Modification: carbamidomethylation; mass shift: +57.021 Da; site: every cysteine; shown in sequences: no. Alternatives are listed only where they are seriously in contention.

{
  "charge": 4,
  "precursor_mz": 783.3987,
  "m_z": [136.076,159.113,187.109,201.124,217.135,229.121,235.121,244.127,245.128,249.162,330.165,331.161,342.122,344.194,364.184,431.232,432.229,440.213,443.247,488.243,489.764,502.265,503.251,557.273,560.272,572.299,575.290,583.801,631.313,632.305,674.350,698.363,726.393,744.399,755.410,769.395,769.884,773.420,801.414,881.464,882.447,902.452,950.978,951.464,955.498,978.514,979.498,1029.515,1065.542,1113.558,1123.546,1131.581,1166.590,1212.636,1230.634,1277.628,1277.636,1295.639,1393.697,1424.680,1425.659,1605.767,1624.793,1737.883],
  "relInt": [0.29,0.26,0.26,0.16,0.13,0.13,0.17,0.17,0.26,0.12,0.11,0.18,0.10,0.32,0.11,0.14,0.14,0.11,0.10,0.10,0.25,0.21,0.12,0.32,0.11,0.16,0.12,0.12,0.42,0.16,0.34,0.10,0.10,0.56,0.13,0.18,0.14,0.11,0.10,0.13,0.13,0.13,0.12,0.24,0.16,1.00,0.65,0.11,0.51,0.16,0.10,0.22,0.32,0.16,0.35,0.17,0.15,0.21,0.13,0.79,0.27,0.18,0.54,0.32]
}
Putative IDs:
1) SVGSPFVVEATGVYLSLEETSPHLEAGAQR [confident, 99%]
Modified residues: none
Elemental formula: C138H216N36O47
Theoretical neutral mass: 3129.5619 Da
Matched intensity: 74%
Bond coverage: 22 of 29
Order not fixed by the main ion series: S1-V2, P5-F6, A10-G12, G27-R30
Assigned peaks: 136.076 = imm Y, 159.113 = a2, 187.109 = b2, 201.124 = LS internal, 217.135 = PF-CO internal, 235.121 = PH internal, 244.127 = b3, 245.128 = PF internal, 330.165 = SLE internal, 331.161 = b4, 364.184 = y7-NH3^2, 431.232 = y4, 432.229 = y8-H2O^2, 489.764 = y9^2, 502.265 = y5, 557.273 = b6-H2O, 575.290 = b6, 583.801 = y11^2, 631.313 = y6, 674.350 = b7, 726.393 = y7-H2O, 744.399 = y7, 755.410 = b8-H2O, 769.395 = y14^2, 773.420 = b8, 881.464 = y8, 902.452 = b9, 950.978 = y17^2, 955.498 = b10-H2O, 978.514 = y9, 1065.542 = y10, 1113.558 = b12-H2O, 1131.581 = b12, 1166.590 = y11, 1212.636 = b13-H2O, 1230.634 = b13, 1277.628 = y12-H2O, 1295.639 = y12, 1393.697 = b14, 1424.680 = y13, 1624.793 = y15, 1737.883 = y16

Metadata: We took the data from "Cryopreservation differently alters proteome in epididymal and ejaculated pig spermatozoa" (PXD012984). The sample was taken from Sus scrofa domesticus. Sample conditions: material: spermatozoa. The peptides result from digestion with trypsin. Measurements were performed with TripleTOF 5600 as the instrument.